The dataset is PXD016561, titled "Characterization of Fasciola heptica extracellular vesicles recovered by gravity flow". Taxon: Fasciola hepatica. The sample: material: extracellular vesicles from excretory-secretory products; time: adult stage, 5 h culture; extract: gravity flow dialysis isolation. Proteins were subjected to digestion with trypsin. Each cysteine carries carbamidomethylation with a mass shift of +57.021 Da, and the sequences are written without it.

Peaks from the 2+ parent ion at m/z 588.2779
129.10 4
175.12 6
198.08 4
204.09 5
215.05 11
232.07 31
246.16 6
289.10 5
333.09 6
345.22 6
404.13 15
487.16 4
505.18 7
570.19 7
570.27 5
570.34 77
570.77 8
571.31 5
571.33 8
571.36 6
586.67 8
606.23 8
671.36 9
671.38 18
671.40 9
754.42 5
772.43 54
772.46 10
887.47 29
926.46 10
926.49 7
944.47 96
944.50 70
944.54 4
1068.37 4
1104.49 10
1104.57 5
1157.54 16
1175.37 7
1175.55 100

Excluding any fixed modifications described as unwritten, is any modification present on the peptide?
None to report.

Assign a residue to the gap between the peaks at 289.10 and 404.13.
The spacing comes out at 115.03. That corresponds to aspartate (D), residue mass 115.03.

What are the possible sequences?
ACGDTTPQVAR - 99%

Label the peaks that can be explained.
mz,ion
175.12,y1
232.07,b2
246.16,y2
289.10,b3
345.22,y3
404.13,b4
487.16,b5-H2O
505.18,b5
570.34,y5
606.23,b6
671.38,y6
754.42,y7-H2O
772.43,y7
887.47,y8
926.46,y9-H2O
944.47,y9
1104.49,y10
1175.55,p

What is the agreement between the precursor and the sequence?
The error is +1.0 ppm relative to the theoretical m/z of 588.2773.

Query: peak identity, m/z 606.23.
m/z 606.23 is identified as b6, representing the first 6 residues (ACGDTT), charge 1+.